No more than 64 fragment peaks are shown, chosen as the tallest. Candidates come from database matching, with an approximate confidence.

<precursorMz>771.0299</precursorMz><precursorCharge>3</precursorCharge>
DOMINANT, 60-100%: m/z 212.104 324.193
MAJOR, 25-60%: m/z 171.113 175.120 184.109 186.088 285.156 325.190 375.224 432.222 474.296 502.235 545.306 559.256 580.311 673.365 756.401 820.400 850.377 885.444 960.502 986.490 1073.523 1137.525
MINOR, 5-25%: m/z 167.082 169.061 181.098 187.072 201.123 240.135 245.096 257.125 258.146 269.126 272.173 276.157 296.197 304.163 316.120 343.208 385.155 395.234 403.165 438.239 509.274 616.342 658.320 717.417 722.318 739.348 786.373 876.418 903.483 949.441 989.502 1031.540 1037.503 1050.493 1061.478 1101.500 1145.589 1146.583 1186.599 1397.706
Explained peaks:
* 175.120 = y1+ +R
* 304.163 = y2+ +E
* 432.222 = y3+ +Q
* 545.306 = y4+ +L
* 616.342 = y5+ +A
* 673.365 = y6+ +G
* 820.400 = y7+ +M[+15.9949]
* 949.441 = y8+ +E
* 1050.493 = y9+ +T
* 1137.525 = y10+ +S
* 245.096 = b2+ +M[+15.9949]P
* 403.165 = b4+ +SA
* 502.235 = b5+ +V
* 559.256 = b6+ +G
* 722.318 = b7+ +Y
* 850.377 = b8+ +Q
* 1061.478 = b10+ +PN
* 756.401 = y7-CH4SO+
* 885.444 = y8-CH4SO+
* 986.490 = y9-CH4SO+
* 1397.706 = y13-CH4SO+
* 786.373 = y14-H2O++
* 1073.523 = y20-H2O++
* 181.098 = b2-CH4SO+
* 385.155 = b4-H2O+
* 438.239 = b5-CH4SO+
* 658.320 = b7-CH4SO+
* 240.135 = int SAV-H2O
* 258.146 = int SAV
* 325.190 = int PNL
Top candidate: M[+15.9949]PSAVGYQPNLSTEM[+15.9949]GALQER, firm
Mods: oxidation on M1 and oxidation on M15
Formula: C96H155N27O35S2
Monoisotopic mass: 2310.0620 Da
Protein's organism: Nitrospira moscoviensis
Measured neutral mass: 2310.068 Da
Order not shown by the fragments: M1-P2, S3-A4, P9-N10

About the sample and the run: Species of origin: Nitrospira moscoviensis. Recorded for this sample: strain: M-1; genome: NZ_CP011801.1; material: cells; medium: NOB mineral salts medium with nitrite; setting: membrane bioreactor, steady state; extract: membrane protein fraction (DDM solubilised). Digestion: trypsin. The experiment used Q Exactive as its mass spectrometer.